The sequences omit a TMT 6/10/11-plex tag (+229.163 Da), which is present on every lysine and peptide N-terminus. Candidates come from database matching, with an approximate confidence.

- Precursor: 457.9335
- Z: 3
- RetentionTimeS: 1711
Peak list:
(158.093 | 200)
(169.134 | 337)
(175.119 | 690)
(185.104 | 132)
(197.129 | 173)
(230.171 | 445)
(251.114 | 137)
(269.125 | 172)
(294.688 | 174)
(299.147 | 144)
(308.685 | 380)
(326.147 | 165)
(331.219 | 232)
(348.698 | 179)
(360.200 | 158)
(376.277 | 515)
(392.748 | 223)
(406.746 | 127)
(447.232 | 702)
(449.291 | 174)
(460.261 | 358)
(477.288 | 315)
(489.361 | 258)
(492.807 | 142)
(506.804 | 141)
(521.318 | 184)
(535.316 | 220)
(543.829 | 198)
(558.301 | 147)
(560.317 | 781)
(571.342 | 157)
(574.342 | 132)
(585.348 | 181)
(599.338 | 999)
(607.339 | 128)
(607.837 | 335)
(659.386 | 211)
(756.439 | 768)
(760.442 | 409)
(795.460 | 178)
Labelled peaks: 175.119 [y1] | 360.200 [y3] | 447.232 [y4] | 560.317 [y5] | 659.386 [y6] | 756.439 [y7] | 331.219 [b1] | 460.261 [b2] | 308.685 [b3^2+] | 406.746 [b5^2+] | 506.804 [b7^2+] | 535.316 [b8^2+] | 158.093 [y1-17] | 348.698 [b4-17^2+] | 795.460 [b5-17] | 169.134 [int PV-28] | 197.129 [int PV] | 230.171 [cleaved tag]
Best hit: TERPVLSGQR - very strong
Formula: C55[13C]4H103N18[15N]O18
Calculated mass: 1370.7833 Da
Precursor mass error: -3.4 ppm
Explained intensity: 54%
Source protein: Protein krasavietz (kra, Q9VNE2)
Neutral mass: 1370.779 Da

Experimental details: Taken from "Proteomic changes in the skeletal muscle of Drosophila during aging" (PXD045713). Origin (species): Drosophila melanogaster. Recorded for this sample: run type: fraction series; strain: w1118; material: thorax (skeletal muscle), male; mixed conditions: age 1 week and 8 weeks; fraction: 10. Proteolysis was carried out with trypsin. The instrument was Orbitrap Fusion, and the fragmentation method was HCD.